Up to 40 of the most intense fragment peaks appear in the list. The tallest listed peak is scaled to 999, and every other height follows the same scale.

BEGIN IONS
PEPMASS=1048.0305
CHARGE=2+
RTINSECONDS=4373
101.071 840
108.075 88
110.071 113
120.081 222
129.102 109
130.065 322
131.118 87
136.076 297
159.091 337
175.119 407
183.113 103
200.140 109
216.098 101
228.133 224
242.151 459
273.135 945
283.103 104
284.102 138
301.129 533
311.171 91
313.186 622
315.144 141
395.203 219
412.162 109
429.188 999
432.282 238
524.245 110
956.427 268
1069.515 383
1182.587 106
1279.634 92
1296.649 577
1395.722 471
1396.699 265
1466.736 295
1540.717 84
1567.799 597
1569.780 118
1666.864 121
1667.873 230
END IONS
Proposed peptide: NWQVTAVNILTTTEEGYR
Est. probability: 0.99
Elemental formula: C92H143N25O31
Mass error: +3.9 ppm
Matched intensity: 72%
Backbone bonds with an ion: 12 of 17
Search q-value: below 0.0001
Protein: Glutamate receptor 1 (Gria1, P23818)
Species: Mus musculus
Observed mass: 2094.046 Da
Stretches of unproven order: N1-W2, T11-E14, G16-Y17
Assigned peaks: Imm-Q 101.071 | Imm-Y 136.076 | Imm-W 159.091 | y1 175.119 | QV-CO internal 200.140 | QV internal 228.133 | a2 273.135 | b2-NH3 284.102 | b2 301.129 | WQ internal 315.144 | y3 395.203 | b3-NH3 412.162 | b3 429.188 | y4 524.245 | y8 956.427 | y9 1069.515 | y10 1182.587 | y11 1296.649 | y12 1395.722 | y13 1466.736 | y14 1567.799 | y15 1666.864 | y15 isotope 1667.873

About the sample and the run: The sample under study is from Mus musculus. Proteins were digested with trypsin. Measurements were performed with Q Exactive as the instrument.